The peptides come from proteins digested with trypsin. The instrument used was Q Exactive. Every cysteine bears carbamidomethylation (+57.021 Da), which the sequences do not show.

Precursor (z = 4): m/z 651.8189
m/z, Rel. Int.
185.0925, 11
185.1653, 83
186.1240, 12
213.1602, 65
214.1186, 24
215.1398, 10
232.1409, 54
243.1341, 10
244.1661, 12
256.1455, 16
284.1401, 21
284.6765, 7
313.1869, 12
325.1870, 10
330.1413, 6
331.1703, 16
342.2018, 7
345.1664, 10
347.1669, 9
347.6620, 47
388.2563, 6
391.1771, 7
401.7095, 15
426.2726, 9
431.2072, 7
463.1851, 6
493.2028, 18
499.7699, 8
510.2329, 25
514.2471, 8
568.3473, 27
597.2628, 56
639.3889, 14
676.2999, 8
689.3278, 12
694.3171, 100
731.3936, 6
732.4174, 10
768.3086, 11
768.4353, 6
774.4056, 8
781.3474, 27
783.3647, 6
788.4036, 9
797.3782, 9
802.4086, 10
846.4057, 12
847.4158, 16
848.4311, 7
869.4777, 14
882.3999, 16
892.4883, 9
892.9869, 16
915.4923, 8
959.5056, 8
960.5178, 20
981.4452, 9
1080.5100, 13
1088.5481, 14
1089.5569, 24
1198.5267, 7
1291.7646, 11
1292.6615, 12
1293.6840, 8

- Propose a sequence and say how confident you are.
  IVVNVSDKNDHAPWFTSPSYDGR (0.99)

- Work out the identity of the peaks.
  * 185.0925 = int SP
* 185.1653 = a(2)
* 186.1240 = int VN-CO
* 213.1602 = b(2)
* 214.1186 = int VN
* 232.1409 = y(2)
* 256.1455 = int PW-CO
* 284.1401 = int PW
* 313.1869 = int VVN
* 330.1413 = y(3)-NH3
* 347.1669 = y(3)
* 347.6620 = y(6)++
* 391.1771 = y(7)++
* 426.2726 = b(4)
* 431.2072 = int PWF
* 463.1851 = int PSYD
* 493.2028 = y(4)-NH3
* 510.2329 = y(4)
* 597.2628 = y(5)
* 676.2999 = y(6)-H2O
* 694.3171 = y(6)
* 781.3474 = y(7)
* 788.4036 = b(14)++
* 882.3999 = y(8)
* 1198.5267 = y(10)-NH3
* 1292.6615 = b(12)

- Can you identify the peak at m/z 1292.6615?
  m/z 1292.6615 = b(12); the first 12 residues (IVVNVSDKNDHA), charge 1+.

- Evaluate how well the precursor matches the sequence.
  With a calculated m/z of 651.8174, the error comes to +2.3 ppm.